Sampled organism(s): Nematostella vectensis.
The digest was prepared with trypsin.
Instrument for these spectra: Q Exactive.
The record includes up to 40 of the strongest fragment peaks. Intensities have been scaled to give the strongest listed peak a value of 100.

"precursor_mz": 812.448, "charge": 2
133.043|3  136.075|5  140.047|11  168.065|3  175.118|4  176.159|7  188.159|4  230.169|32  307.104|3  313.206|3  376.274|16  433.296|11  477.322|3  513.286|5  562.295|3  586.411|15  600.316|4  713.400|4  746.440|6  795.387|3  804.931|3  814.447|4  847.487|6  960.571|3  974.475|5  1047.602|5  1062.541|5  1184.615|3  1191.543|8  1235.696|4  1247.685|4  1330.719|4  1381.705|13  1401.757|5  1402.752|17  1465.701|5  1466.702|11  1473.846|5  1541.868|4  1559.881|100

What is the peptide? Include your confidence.
(tmt)-M(ox)AESLTC(cam)PLK(tmt)
Match confidence: 99%
Runners-up: -

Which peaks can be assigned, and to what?
y1	376.274
y3	586.411
y4	746.440
y5	847.487
y6	960.571
y7	1047.602
y9	1247.685
b3-CH4SO	513.286
b4-CH4SO	600.316
b5-CH4SO	713.400
b6-CH4SO	814.447
b7-CH4SO	974.475
b9-CH4SO	1184.615
immonium C(cam)	133.043
intact tag	230.169

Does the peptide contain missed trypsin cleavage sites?
The peptide contains none.

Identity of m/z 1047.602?
The ion y7 accounts for m/z 1047.602: the last 7 residues (SLTCPLK), charge 1+.

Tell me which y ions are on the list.
y1, y3, y4, y5, y6, y7 and y9.

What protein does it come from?
Xaa-Pro dipeptidyl-peptidase C-terminal domain-containing protein (NEMVEDRAFT_v1g136834, A7SXL0), residues 254 to 263; it is shared, with other genes numbering 2.